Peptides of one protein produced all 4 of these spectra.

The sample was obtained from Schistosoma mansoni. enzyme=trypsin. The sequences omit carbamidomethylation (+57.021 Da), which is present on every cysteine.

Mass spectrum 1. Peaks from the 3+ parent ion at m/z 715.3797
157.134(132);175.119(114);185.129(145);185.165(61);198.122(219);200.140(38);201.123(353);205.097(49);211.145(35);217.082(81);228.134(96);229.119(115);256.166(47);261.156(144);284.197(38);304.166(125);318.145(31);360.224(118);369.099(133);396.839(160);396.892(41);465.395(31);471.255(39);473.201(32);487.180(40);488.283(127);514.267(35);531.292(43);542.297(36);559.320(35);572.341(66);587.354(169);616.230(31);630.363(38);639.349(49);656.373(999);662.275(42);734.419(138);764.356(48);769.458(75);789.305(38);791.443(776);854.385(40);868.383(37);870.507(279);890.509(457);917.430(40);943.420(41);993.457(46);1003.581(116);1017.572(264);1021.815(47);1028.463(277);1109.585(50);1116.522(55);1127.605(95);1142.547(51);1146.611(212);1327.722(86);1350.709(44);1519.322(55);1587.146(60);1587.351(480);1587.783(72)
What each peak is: 256.17 is b3+ | 261.16 is y2+ | 304.17 is int VGF | 360.22 is y3+ | 471.26 is y4-NH3+ | 488.28 is y4+ | 542.30 is b6+ | 587.35 is y5+ | 734.42 is y6+ | 791.44 is y7+ | 890.51 is y8+ | 1028.46 is b11+
Best match: AAISAQGEDGQLLVGFVQVNK [probable]
Likely co-fragmented peptide: ALVEFTLPPSSLR, charge 2, m/z 715.41; its peaks: 175.12 is y1+ | 185.13 is b2+ | 284.20 is b3+ | 559.32 is y5+ | 656.37 is y6+ | 769.46 is y7+ | 870.51 is y8+ | 1017.57 is y9+ | 1146.61 is y10+

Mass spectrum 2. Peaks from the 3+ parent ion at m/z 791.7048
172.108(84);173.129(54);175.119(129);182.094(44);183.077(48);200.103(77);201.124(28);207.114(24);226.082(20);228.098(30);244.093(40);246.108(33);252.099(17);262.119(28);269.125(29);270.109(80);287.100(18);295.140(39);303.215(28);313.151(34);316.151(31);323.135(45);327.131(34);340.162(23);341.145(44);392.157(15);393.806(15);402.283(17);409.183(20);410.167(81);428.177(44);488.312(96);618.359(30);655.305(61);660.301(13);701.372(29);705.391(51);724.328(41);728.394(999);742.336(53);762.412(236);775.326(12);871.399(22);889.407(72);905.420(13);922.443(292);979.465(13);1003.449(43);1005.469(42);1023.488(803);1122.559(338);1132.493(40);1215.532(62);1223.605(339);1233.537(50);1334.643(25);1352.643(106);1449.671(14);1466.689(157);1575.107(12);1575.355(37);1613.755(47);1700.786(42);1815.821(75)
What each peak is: 172.11 is a2+ | 173.13 is int SL-CO | 175.12 is y1+ | 182.09 is b2-H2O+ | 183.08 is b2-NH3+ | 200.10 is b2+ | 201.12 is int SL | 226.08 is int NE-H2O | 228.10 is int SAS-H2O | 244.09 is int NE | 246.11 is int SAS | 262.12 is int FN | 269.13 is b3-H2O+ | 270.11 is b3-NH3+ | 303.22 is y2+ | 316.15 is int SLD | 340.16 is b4-H2O+ | 341.15 is b4-NH3+ | 402.28 is y3+ | 428.18 is b5-NH3+ | 618.36 is y5+ | 655.31 is b7-H2O+ | 705.39 is y6+ | 742.34 is b8-H2O+ | 762.41 is y7+ | 889.41 is b9-H2O+ | 905.42 is y8-NH3+ | 922.44 is y8+ | 1003.45 is b10-H2O+ | 1023.49 is y9+ | 1122.56 is y10+ | 1132.49 is b11-H2O+ | 1223.61 is y11+ | 1233.54 is b12-H2O+ | 1334.64 is y12-H2O+ | 1352.64 is y12+ | 1449.67 is y13-NH3+ | 1466.69 is y13+ | 1613.76 is y14+ | 1700.79 is y15+ | 1815.82 is y16+
Best match: QASASLDSFNETVTCGSESVKR [secure]

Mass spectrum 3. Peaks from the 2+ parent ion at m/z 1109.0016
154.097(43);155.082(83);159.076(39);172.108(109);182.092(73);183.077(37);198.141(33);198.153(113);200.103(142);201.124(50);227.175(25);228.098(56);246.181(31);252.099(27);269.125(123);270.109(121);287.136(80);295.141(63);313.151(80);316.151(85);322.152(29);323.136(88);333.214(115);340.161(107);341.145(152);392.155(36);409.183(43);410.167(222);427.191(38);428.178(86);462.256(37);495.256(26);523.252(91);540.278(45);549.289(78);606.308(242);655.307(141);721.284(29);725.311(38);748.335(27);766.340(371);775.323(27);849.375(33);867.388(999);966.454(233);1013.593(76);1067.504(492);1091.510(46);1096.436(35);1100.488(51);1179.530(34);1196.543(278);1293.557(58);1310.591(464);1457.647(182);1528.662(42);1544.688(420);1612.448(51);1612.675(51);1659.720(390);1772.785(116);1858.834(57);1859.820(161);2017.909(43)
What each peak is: 159.08 is int AS | 172.11 is a2+ | 182.09 is b2-H2O+ | 183.08 is b2-NH3+ | 200.10 is b2+ | 201.12 is int SL | 246.18 is y2+ | 269.13 is b3-H2O+ | 270.11 is b3-NH3+ | 287.14 is b3+ | 316.15 is int SLD | 333.21 is y3+ | 340.16 is b4-H2O+ | 341.15 is b4-NH3+ | 427.19 is b5-H2O+ | 428.18 is b5-NH3+ | 462.26 is y4+ | 540.28 is b6-H2O+ | 549.29 is y5+ | 606.31 is y6+ | 655.31 is b7-H2O+ | 748.34 is y7-H2O+ | 766.34 is y7+ | 849.38 is y8-H2O+ | 867.39 is y8+ | 966.45 is y9+ | 1067.50 is y10+ | 1100.49 is precursor-NH3++ | 1179.53 is y11-NH3+ | 1196.54 is y11+ | 1293.56 is y12-NH3+ | 1310.59 is y12+ | 1457.65 is y13+ | 1544.69 is y14+ | 1659.72 is y15+ | 1772.79 is y16+ | 1859.82 is y17+ | 2017.91 is y19+
Best match: QASASLDSFNETVTCGSESVK [secure]

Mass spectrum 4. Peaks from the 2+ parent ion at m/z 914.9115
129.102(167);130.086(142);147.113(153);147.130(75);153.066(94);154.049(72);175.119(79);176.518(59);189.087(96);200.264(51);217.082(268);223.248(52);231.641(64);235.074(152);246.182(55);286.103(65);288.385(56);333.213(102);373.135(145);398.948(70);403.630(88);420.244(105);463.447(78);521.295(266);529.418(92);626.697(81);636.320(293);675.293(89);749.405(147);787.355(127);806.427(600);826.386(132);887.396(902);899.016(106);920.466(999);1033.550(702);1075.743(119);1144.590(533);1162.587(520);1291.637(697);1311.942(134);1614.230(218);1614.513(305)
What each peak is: 129.10 is y1-H2O+ | 130.09 is y1-NH3+ | 147.11 is y1+ | 189.09 is a2+ | 217.08 is b2+ | 235.07 is int SM(ox) | 246.18 is y2+ | 286.10 is b3-H2O+ | 333.21 is y3+ | 373.14 is b4-H2O+ | 420.24 is y4+ | 521.30 is y5+ | 636.32 is y6+ | 749.41 is y7+ | 806.43 is y8+ | 920.47 is y9+ | 1033.55 is y10+ | 1144.59 is y11-H2O+ | 1162.59 is y11+ | 1291.64 is y12+
Best match: SESSM(ox)EELNGIDTSSVK [secure]

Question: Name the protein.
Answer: Mucin-5AC-like (G4VSD6).

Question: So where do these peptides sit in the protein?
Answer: SESSMEELNGIDTSSVK (62-78), AAISAQGEDGQLLVGFVQVNK (155-175), QASASLDSFNETVTCGSESVK (188-208), QASASLDSFNETVTCGSESVKR (188-209).

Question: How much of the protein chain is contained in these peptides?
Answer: Covered: 60 of 282 residues = 21%.